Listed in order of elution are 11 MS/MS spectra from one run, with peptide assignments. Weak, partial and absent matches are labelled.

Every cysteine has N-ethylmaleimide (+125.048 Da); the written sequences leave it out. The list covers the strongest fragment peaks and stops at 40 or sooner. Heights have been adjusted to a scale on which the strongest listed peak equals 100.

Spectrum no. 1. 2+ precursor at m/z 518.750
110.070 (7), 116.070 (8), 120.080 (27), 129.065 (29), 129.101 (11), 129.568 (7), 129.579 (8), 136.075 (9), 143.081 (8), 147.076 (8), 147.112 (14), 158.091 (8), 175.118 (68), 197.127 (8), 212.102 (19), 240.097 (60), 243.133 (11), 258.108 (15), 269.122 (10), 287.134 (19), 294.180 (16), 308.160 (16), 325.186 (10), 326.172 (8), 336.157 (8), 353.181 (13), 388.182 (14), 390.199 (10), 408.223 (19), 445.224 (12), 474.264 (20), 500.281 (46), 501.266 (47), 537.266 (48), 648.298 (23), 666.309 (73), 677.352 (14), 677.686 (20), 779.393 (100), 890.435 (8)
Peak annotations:
imm(F) 120.080
y1-H2O+ 129.101
y1+ 147.112
b2-H2O+ 240.097
internal LE 243.133
b2+ 258.108
y2+ 294.180
b3-H2O+ 353.181
y6++ 390.199
y3+ 408.223
y7-H2O++ 445.224
y4+ 537.266
y5-H2O+ 648.298
y5+ 666.309
y6+ 779.393
Likeliest peptide: EQLEENFK
How sure: 99%
Molecular formula: C45H69N11O17 | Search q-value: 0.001 | Specificity: one end was not made by the enzyme

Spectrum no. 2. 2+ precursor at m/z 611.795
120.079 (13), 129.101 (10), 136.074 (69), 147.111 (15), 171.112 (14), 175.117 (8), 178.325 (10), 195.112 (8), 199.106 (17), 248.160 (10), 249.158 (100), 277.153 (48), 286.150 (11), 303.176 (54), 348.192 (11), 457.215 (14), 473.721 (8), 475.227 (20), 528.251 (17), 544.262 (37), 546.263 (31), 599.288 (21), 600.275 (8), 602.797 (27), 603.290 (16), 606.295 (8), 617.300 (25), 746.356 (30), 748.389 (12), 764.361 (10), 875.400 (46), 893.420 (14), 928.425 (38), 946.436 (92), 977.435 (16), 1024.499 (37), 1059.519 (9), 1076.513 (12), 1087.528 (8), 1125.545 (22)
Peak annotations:
imm(F) 120.079
imm(Y) 136.074
y1+ 175.117
a2+ 249.158
b2+ 277.153
y2-NH3+ 286.150
y2+ 303.176
b3+ 348.192
y4+ 457.215
y9++ 473.721
y5+ 528.251
y6+ 599.288
b5-H2O+ 606.295
y7+ 746.356
y8+ 875.400
y9-H2O+ 928.425
y9+ 946.436
y10+ 1059.519
Likeliest peptide: YLAEFAAGD(-18.01)QR
How sure: 45%
Not ruled out: YLAE(-18.01)FAAGDQR 35%
Too few site-determining ions to place the modification firmly.

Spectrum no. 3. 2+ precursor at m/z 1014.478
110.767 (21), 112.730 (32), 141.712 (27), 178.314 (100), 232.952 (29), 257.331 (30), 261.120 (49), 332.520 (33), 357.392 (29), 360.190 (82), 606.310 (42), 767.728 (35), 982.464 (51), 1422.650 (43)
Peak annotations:
b2+ 261.120
b3+ 360.190
y6+ 606.310
b14+ 1422.650
Likeliest peptide: PYVVM(+15.99)GGGQEAMSVTTTGAR
How sure: 55%
Not ruled out: PYVVMGGGQEAM(+15.99)SVTTTGAR 5%
Too few site-determining ions to place the modification firmly.

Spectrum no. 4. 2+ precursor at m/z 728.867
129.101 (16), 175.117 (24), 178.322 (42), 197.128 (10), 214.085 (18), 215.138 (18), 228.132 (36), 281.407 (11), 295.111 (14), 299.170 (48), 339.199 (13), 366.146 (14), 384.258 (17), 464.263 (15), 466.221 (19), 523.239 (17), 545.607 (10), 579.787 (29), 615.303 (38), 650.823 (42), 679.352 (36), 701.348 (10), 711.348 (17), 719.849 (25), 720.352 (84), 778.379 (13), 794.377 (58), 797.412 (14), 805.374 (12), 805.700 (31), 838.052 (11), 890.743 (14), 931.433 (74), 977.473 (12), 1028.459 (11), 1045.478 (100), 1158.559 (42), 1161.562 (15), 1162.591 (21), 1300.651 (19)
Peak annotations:
a2+ 129.101
y1+ 175.117
b3+ 228.132
b4+ 299.170
y4+ 464.263
y8++ 466.221
y9++ 523.239
y10++ 579.787
y11++ 615.303
y12++ 650.823
y6+ 679.352
prec-H2O++ 719.849
prec-NH3++ 720.352
b8+ 778.379
y7+ 794.377
y8+ 931.433
y9-NH3+ 1028.459
y9+ 1045.478
y10+ 1158.559
y12+ 1300.651
Likeliest peptide: GVAALNHDSQFAAR
How sure: 99%
Molecular formula: C62H97N21O20 | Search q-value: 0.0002 | Specificity: one end was not made by the enzyme

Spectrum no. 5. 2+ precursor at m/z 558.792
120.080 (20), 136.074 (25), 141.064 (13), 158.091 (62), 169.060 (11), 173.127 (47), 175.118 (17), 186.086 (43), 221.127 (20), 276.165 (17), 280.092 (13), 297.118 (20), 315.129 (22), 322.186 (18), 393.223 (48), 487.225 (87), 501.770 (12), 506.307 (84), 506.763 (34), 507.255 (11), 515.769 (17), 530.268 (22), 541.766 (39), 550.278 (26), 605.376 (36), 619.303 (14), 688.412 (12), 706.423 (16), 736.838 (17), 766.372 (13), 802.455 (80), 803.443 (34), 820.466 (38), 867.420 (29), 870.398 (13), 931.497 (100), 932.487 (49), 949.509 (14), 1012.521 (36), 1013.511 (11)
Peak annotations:
imm(F) 120.080
a2+ 158.091
b2-NH3+ 169.060
y1+ 175.118
b2+ 186.086
b3-NH3+ 280.092
b3+ 297.118
y2+ 322.186
y3+ 393.223
y9++ 501.770
y4+ 506.307
prec-NH3++ 550.278
y5+ 605.376
y6-H2O+ 688.412
y6+ 706.423
y7-H2O+ 802.455
y7-NH3+ 803.443
y7+ 820.466
y8+ 931.497
Likeliest peptide: NAE(-18.01)NTVLAFR
How sure: 90%
Molecular formula: C49H77N15O15 | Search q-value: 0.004

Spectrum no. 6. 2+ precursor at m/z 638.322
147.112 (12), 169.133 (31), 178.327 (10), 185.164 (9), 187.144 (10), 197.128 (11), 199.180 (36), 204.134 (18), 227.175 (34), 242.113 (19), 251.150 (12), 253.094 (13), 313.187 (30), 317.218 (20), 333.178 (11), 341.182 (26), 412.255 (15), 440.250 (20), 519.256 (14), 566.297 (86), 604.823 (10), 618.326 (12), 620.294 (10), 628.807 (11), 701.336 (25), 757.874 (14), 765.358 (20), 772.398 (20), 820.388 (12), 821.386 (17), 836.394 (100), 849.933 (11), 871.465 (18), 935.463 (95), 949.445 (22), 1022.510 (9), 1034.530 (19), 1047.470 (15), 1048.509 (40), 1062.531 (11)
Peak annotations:
y1+ 147.112
internal PV-CO 169.133
internal PV 197.128
y2+ 204.134
b3+ 242.113
a4+ 313.187
y3+ 333.178
b4+ 341.182
a5+ 412.255
b5+ 440.250
y4+ 519.256
y10++ 566.297
y5+ 618.326
y6+ 765.358
y7-CH4SO+ 772.398
y7+ 836.394
y8-CH4SO+ 871.465
y8+ 935.463
y9+ 1034.530
Likeliest peptide: SGPVVAM(+15.99)VWEGK
How sure: 99%
Molecular formula: C57H90N14O17S | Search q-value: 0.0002 | Specificity: one end was not made by the enzyme

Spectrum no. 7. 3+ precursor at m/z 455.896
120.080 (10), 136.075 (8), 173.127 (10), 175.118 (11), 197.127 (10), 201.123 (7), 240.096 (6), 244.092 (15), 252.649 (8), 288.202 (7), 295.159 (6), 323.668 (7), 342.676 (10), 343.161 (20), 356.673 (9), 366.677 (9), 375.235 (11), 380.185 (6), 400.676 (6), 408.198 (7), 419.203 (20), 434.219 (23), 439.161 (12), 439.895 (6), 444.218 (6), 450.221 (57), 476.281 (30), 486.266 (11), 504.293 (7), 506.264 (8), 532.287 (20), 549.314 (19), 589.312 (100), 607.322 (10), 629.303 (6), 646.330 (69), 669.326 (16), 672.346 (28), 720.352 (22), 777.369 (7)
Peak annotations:
imm(F) 120.080
internal SL-CO 173.127
y1+ 175.118
internal SL 201.123
y2+ 288.202
y5++ 295.159
b5++ 323.668
internal DLN 343.161
y3+ 375.235
b6-H2O++ 380.185
b3+ 419.203
prec-NH3+++ 450.221
a4+ 504.293
b4+ 532.287
y5+ 589.312
b5-NH3+ 629.303
b5+ 646.330
y6+ 720.352
b6+ 777.369
Likeliest peptide: FRDLNMMT(-18.01)SLR
How sure: 50%

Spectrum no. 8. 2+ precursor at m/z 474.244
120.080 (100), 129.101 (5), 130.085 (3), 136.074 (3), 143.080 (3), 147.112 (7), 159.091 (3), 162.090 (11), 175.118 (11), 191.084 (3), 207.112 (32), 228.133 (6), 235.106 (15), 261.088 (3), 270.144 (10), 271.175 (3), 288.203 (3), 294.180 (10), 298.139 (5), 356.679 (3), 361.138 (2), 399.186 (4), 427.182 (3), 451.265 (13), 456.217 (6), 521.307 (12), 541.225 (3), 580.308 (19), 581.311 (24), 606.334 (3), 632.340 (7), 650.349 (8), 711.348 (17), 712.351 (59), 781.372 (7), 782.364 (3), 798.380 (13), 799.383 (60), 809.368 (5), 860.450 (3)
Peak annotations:
imm(F) 120.080
y1-H2O+ 129.101
y1-NH3+ 130.085
y1+ 147.112
a3+ 270.144
y2+ 294.180
b3+ 298.139
a4+ 399.186
b4+ 427.182
y4+ 521.307
b5+ 541.225
y5-H2O+ 632.340
y5+ 650.349
y7+ 860.450
Likeliest peptide: SD(-18.01)IENIFK
How sure: 55%
Not ruled out: S(-18.01)DIENIFK 15%
Too few site-determining ions to place the modification firmly.

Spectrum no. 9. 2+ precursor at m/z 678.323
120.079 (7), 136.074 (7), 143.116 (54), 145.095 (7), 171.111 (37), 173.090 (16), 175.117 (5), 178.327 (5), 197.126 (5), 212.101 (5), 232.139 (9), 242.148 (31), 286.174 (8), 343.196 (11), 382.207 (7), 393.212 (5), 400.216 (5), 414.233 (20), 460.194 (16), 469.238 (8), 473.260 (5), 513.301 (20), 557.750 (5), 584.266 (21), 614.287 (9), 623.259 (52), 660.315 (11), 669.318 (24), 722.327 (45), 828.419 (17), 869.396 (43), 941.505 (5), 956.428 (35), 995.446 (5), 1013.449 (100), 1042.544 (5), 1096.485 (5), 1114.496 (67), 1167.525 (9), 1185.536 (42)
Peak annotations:
imm(F) 120.079
imm(Y) 136.074
a2+ 143.116
internal AT-CO 145.095
b2+ 171.111
internal AT 173.090
y1+ 175.117
y2+ 232.139
b3+ 242.148
internal LAT 286.174
b4+ 343.196
b5-H2O+ 382.207
b5+ 400.216
y3+ 460.194
b6-H2O+ 469.238
y9++ 557.750
y10-H2O++ 584.266
y4+ 623.259
prec-H2O++ 669.318
y5+ 722.327
y6+ 869.396
y7+ 956.428
y8-H2O+ 995.446
y8+ 1013.449
y9-H2O+ 1096.485
y9+ 1114.496
y10-H2O+ 1167.525
y10+ 1185.536
Likeliest peptide: GLATGSFVYCGR
How sure: 99%
Molecular formula: C60H90N16O18S | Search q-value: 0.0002 | Organism: Rhodotorula toruloides | Specificity: one end was not made by the enzyme

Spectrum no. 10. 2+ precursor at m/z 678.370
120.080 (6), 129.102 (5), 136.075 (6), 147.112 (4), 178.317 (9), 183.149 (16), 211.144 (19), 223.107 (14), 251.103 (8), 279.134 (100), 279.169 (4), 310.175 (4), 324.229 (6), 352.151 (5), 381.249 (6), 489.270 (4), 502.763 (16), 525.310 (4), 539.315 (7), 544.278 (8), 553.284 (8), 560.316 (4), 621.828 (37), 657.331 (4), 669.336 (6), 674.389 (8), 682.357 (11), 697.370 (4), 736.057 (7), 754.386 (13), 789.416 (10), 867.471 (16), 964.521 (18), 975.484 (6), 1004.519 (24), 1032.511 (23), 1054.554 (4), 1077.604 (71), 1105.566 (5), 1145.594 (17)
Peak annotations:
imm(Y) 136.075
a2+ 183.149
b2+ 211.144
y2+ 279.134
b3+ 324.229
b4+ 381.249
y4+ 489.270
b10++ 539.315
y11++ 621.828
y6+ 674.389
b6+ 682.357
y7+ 789.416
b8+ 867.471
b9+ 964.521
y8+ 975.484
y9+ 1032.511
b10+ 1077.604
y10+ 1145.594
Likeliest peptide: LPLGWDGKPIPY
How sure: 99%
Molecular formula: C67H98N14O16 | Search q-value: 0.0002 | Specificity: one end was not made by the enzyme

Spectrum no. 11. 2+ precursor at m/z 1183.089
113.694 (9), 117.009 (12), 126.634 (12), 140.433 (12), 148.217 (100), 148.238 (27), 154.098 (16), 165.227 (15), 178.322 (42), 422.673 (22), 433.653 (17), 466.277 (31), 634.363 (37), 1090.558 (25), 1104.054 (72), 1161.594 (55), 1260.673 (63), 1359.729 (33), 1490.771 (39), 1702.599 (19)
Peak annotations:
y4+ 466.277
y6+ 634.363
y10+ 1090.558
y20++ 1104.054
y11+ 1161.594
y12+ 1260.673
y13+ 1359.729
y14+ 1490.771
Likeliest peptide: ASPGWQTFMVVAQEQAPAPPPR
How sure: 90%
Molecular formula: C107H161N29O30S | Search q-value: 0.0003 | Specificity: one end was not made by the enzyme

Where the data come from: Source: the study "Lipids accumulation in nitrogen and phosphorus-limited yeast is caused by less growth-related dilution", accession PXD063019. Species in the dataset: Yarrowia lipolytica and Rhodotorula toruloides. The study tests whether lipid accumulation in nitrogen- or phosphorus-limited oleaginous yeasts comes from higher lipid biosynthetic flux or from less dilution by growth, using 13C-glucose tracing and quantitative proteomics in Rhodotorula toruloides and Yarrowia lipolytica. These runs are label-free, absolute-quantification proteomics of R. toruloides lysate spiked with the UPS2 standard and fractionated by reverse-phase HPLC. Sample conditions: strain: IFO0880; material: cells; method: label-free data-dependent acquisition, Orbitrap Fusion Lumos. Enzyme used for proteolysis: trypsin. Tandem mass spectra were obtained by HCD.